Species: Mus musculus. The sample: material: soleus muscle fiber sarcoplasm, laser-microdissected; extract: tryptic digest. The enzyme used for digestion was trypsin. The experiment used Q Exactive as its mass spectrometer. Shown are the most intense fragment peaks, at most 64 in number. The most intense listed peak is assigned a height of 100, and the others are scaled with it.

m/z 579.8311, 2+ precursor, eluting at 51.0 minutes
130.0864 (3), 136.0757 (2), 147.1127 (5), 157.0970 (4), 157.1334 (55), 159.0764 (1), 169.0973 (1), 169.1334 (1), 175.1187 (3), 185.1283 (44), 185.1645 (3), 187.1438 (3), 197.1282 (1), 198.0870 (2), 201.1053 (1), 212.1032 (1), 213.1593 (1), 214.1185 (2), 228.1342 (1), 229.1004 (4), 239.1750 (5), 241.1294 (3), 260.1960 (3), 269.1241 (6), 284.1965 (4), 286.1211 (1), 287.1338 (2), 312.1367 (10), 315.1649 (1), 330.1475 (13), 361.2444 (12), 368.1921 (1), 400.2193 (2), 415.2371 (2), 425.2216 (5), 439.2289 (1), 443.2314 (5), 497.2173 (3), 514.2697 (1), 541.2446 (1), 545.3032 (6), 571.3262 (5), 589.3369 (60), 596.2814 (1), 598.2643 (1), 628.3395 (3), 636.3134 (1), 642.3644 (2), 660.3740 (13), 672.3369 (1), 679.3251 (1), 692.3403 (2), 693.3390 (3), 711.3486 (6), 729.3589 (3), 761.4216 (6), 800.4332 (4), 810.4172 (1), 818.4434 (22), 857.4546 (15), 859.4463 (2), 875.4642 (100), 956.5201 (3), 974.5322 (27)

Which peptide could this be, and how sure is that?
ALVGGTAPMTIK
How sure: 0.99

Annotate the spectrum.
147.1127 -> y_1, 260.1960 -> y_2, 361.2444 -> y_3, 589.3369 -> y_5, 660.3740 -> y_6, 761.4216 -> y_7, 818.4434 -> y_8, 875.4642 -> y_9, 974.5322 -> y_10, 185.1283 -> b_2, 284.1965 -> b_3, 130.0864 -> y_1-17, 642.3644 -> y_6-18, 800.4332 -> y_8-18, 857.4546 -> y_9-18, 956.5201 -> y_10-18, 157.1334 -> a_2, 157.0970 -> int(VG), 159.0764 -> int(GT), 169.0973 -> int(AP), 185.1645 -> int(LV-28), 201.1053 -> int(PM-28), 213.1593 -> int(LV), 214.1185 -> int(VGG), 229.1004 -> int(PM), 287.1338 -> int(GGTA), 312.1367 -> int(PMT-18), 315.1649 -> int(VGGT), 330.1475 -> int(PMT), 443.2314 -> int(PMTI)

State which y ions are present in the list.
y1, y2, y3, y5, y6, y7, y8, y9 and y10.

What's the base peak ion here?
The peak at m/z 875.4642 is the ion y_9, which here means the last 9 residues (GGTAPMTIK), charge 1+.

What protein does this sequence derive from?
Titin (Ttn, A2ASS6), residues 5677 to 5688.